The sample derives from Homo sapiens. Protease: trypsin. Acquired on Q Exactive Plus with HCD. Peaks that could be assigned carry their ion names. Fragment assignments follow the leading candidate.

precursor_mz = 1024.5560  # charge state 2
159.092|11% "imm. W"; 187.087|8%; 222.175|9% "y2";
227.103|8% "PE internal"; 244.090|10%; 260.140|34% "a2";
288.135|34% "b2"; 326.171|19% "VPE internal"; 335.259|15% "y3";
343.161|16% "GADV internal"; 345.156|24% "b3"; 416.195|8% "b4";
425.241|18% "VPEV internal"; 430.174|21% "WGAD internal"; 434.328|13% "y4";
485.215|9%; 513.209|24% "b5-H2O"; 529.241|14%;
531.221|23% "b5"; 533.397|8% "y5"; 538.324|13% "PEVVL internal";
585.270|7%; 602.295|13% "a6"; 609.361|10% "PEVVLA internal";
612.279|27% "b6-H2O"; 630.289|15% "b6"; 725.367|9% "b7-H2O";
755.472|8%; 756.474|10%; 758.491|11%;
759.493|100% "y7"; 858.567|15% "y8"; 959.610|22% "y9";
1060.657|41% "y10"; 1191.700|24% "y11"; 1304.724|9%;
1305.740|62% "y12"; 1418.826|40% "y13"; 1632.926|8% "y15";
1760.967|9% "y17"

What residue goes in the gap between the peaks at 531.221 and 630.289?
Difference 99.068, in line with valine (V) (residue mass 99.068).

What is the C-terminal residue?
Lysine (K)

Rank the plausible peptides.
  TWGADVINMTTVPEVVLAK[Label:2H(4)] - 99%